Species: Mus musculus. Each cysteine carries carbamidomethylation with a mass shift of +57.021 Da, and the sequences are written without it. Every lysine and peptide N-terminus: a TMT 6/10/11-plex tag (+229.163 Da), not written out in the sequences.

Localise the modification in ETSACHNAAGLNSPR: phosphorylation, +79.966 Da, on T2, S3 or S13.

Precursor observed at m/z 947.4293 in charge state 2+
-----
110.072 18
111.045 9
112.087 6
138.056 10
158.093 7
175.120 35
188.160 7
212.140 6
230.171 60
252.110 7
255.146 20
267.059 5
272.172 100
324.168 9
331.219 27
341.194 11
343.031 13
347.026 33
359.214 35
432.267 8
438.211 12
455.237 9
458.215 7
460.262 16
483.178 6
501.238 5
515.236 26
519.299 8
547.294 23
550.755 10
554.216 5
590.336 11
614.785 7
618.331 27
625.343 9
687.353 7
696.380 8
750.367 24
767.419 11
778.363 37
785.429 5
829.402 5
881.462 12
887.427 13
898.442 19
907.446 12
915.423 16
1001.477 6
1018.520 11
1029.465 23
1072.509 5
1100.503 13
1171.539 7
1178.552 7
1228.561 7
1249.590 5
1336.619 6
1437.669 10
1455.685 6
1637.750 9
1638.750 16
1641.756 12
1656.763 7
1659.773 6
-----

Agreement with b7++ at 515.236, b4 at 618.331 and b5 at 778.363 is found for S13 but not for S3. The observation of b7++ at 515.236, b4 at 618.331 and b5 at 778.363 is consistent with S13 and inconsistent with T2. The modification lies on S13, hence ETSACHNAAGLNS(+79.97)PR.

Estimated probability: 99%
Fragment annotation: H immonium 110.072 | R-NH3 immonium 112.087 | y1-NH3 158.093 | y1 175.120 | intact tag 230.171 | internal HN 252.110 | y2-NH3 255.146 | y2 272.172 | a1 331.219 | y3-H3PO4 341.194 | b1 359.214 | a2 432.267 | y4-H3PO4 455.237 | b2 460.262 | internal ACHN 483.178 | b7++ 515.236 | a3 519.299 | b3 547.294 | b8++ 550.755 | a4 590.336 | b10++ 614.785 | b4 618.331 | y6-H3PO4 625.343 | y7-H3PO4 696.380 | a5 750.367 | y8-H3PO4 767.419 | b5 778.363 | y9-H3PO4 881.462 | a6 887.427 | p-H3PO4++ 898.442 | b6 915.423 | a7 1001.477 | y10-H3PO4 1018.520 | b7 1029.465 | a8 1072.509 | b8 1100.503 | b9 1171.539 | y11-H3PO4 1178.552 | b10 1228.561 | y12-H3PO4 1249.590 | y13-H3PO4 1336.619 | b12-H2O 1437.669 | b12 1455.685